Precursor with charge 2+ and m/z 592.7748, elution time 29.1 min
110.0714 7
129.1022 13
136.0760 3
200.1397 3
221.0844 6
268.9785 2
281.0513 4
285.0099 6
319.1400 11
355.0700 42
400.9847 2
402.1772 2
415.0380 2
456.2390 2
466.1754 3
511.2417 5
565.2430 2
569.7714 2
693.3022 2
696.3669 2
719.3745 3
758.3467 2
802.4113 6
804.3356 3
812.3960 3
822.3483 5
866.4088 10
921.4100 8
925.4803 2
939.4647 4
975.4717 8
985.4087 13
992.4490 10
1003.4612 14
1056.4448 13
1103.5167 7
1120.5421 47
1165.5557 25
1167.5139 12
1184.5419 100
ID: KAYEQVM[Oxidation]HY
How sure: 0.99
Elemental formula: C53H77N13O16S
Calculated monoisotopic mass: 1183.5332 Da
Error: +1.6 ppm
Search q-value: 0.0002
Source protein: Hepatocyte nuclear factor 3-beta (FOXA2, Q9Y261)
Neutral mass: 1183.535 Da
Residues whose order the peaks leave open: none
What each peak is: 110.0714 = Imm-H, 136.0760 = Imm-Y, 200.1397 = b2, 319.1400 = y2, 402.1772 = y3-CH4SO, 466.1754 = y3, 565.2430 = y4, 693.3022 = y5, 719.3745 = b6, 758.3467 = y6-CH4SO, 802.4113 = b7-CH4SO, 804.3356 = y6-H2O, 822.3483 = y6, 866.4088 = b7, 921.4100 = y7-CH4SO, 939.4647 = b8-CH4SO, 975.4717 = a8, 985.4087 = y7, 992.4490 = y8-CH4SO, 1003.4612 = b8, 1056.4448 = y8, 1184.5419 = p

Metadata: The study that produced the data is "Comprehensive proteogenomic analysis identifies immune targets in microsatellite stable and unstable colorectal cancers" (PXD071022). Biological source: Homo sapiens. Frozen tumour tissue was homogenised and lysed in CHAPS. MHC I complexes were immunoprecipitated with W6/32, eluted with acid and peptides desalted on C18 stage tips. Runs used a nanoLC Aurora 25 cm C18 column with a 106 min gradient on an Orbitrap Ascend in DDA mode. The peptides were analyzed without enzymatic digestion. MS instrument: Orbitrap Ascend.